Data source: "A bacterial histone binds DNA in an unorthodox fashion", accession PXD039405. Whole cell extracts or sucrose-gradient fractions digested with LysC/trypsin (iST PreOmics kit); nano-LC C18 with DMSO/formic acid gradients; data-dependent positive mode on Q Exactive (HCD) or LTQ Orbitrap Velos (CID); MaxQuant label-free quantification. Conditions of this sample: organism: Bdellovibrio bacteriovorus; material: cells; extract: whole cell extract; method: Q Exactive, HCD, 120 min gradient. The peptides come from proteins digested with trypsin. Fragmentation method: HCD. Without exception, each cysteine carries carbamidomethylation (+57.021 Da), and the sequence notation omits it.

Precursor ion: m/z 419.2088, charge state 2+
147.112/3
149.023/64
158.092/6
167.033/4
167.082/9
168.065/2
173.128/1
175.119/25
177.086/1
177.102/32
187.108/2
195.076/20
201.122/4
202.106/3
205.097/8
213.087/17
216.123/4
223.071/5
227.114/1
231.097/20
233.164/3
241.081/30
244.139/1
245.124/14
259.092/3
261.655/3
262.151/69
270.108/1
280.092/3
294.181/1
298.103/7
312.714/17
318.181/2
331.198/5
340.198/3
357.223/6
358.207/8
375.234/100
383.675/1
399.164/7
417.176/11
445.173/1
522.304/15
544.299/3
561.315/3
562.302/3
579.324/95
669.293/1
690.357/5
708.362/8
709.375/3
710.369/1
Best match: EEGFLSR
How sure: 99%
Close rivals: -
Modifications: none
Calculated monoisotopic mass: 836.4028 Da
Explained intensity: 71%
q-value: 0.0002
Taxon: Bdellovibrio bacteriovorus
Residues whose order the peaks leave open: none
Matched peaks: 158.092 y1-NH3, 173.128 internal LS-CO, 175.119 y1, 177.102 internal GF-CO, 201.122 internal LS, 205.097 internal GF, 231.097 a2, 241.081 b2-H2O, 244.139 y2-H2O, 245.124 y2-NH3, 259.092 b2, 261.655 y4²⁺, 262.151 y2, 298.103 b3-H2O, 318.181 internal GFL, 357.223 y3-H2O, 358.207 y3-NH3, 375.234 y3, 445.173 b4-H2O, 522.304 y4, 561.315 y5-H2O, 562.302 y5-NH3, 579.324 y5, 690.357 y6-H2O, 708.362 y6